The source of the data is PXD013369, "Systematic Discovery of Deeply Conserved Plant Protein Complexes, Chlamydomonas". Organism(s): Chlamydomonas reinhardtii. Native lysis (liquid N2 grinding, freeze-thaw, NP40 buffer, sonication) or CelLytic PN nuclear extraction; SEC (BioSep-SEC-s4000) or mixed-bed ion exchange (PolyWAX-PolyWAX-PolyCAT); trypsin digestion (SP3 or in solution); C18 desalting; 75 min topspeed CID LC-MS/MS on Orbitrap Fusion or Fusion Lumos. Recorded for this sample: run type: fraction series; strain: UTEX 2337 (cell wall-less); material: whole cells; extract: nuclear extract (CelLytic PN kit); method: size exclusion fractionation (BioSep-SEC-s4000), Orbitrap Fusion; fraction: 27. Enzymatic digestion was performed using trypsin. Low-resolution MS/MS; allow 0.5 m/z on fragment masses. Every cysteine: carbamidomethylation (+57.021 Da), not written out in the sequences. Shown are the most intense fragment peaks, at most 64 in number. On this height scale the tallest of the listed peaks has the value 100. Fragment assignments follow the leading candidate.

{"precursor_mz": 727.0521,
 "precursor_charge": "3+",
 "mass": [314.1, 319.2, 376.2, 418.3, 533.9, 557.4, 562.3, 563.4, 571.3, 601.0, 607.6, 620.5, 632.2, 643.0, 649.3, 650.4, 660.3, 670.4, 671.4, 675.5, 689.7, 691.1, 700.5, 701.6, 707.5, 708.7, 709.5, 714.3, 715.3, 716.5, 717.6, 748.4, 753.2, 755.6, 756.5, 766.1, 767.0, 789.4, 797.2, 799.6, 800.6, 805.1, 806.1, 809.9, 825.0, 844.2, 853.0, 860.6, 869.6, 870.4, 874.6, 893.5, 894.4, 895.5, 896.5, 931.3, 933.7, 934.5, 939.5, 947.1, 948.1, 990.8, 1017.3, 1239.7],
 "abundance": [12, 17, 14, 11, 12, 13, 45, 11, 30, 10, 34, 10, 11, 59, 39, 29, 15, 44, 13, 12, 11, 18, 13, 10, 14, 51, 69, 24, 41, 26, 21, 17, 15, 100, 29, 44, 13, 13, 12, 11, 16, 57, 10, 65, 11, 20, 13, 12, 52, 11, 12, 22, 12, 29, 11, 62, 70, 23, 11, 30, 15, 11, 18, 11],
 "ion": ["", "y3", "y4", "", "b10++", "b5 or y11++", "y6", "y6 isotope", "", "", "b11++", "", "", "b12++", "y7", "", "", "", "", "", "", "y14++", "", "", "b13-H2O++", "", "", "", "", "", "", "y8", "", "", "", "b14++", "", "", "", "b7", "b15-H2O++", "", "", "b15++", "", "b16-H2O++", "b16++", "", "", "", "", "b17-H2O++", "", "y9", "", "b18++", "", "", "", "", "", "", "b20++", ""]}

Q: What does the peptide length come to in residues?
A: It contains 21 residues.

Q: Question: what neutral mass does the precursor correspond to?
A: 2178.134 Da, where the mass equals 3 times (m/z − 1.00728).

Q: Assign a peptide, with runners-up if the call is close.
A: DRLTAELPAVFAFVSSVGGDK
Conf.: 98%